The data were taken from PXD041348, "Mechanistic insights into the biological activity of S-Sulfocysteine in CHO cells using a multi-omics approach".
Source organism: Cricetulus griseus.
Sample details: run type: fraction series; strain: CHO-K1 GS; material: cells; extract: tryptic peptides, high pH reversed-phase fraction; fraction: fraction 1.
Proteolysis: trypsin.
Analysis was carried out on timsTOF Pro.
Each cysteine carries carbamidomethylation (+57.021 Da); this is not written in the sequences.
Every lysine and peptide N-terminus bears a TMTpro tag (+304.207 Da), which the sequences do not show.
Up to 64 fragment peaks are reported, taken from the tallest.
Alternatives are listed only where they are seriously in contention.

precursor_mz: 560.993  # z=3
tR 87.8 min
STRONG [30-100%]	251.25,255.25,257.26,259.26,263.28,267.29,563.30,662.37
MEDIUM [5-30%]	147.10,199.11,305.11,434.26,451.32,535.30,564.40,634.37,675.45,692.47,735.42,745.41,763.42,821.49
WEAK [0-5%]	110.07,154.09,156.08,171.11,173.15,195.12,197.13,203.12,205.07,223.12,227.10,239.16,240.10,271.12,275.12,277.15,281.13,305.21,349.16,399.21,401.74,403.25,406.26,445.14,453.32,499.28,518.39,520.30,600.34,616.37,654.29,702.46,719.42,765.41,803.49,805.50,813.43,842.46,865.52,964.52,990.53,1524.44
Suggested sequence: EEVTPEQLK (99%)
Mods: only the fixed ones
Elemental formula: C62[13C]14H127N13[15N]4O24
Calculated monoisotopic mass: 1679.9591 Da
Bond coverage: 8 of 8
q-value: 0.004
Precursor neutral mass: 1679.957 Da
Residues whose order the peaks leave open: none
Peak identities: 406.26: a(1), 434.26: b(1), 451.32: y(1), 535.30: a(2), 563.30: b(2), 564.40: y(2), 634.37: a(3), 662.37: b(3), 675.45: y(3)-NH3, 692.47: y(3), 735.42: a(4), 745.41: b(4)-H2O, 763.42: b(4), 803.49: y(4)-H2O, 821.49: y(4), 842.46: b(5)-H2O